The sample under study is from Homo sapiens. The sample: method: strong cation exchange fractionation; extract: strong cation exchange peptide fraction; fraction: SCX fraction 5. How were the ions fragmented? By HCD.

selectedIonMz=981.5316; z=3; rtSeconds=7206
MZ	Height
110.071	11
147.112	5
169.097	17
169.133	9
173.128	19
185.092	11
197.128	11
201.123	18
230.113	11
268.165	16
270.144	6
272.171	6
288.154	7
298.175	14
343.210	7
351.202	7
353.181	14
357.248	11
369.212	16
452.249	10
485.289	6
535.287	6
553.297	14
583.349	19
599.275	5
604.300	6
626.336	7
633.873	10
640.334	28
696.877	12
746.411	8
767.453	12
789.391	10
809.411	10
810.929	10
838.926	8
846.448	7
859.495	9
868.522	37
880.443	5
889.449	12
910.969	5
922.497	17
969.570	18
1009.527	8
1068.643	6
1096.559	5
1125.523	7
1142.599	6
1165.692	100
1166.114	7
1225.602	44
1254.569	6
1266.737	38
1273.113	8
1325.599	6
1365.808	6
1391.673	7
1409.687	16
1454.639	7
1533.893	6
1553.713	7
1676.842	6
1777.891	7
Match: SPEREPILSSEPSPAVTPVTPTTLIAPR
Match confidence: firm, 99%
Mods: none
Formula: C130H216N34O43
Calculated monoisotopic mass: 2941.5761 Da
Precursor error: -1.0 ppm
Explained intensity: 78%
Cleavages seen: 16 of 27
Protein match: Sorting nexin-2 (SNX2, O60749)
Protein positions: 85-112
Identified fragments: 169.10 internal PA; 169.13 internal PV-CO; 173.13 internal LS-CO; 185.09 b2; 197.13 internal PV; 201.12 internal LS; 268.17 internal PAV; 270.14 internal LSS-H2O; 272.17 y2; 288.15 internal LSS; 298.18 internal VTP; 343.21 y3; 353.18 internal PSPA; 369.21 internal PAVT; 452.25 internal PSPAV; 485.29 y9++; 553.30 internal PSPAVT; 583.35 y11++; 599.28 b5; 604.30 b11-H2O++; 633.87 y12++; 767.45 y15++; 789.39 b15++; 809.41 b7; 838.93 b16++; 859.50 y17++; 868.52 y8; 880.44 b17-H2O++; 889.45 b17++; 922.50 b8; 969.57 y9; 1009.53 b9; 1068.64 y10; 1096.56 b10; 1165.69 y11; 1225.60 b11; 1266.74 y12; 1365.81 y13; 1391.67 b13-H2O; 1409.69 b13; 1533.89 y15; 1676.84 b16; 1777.89 b17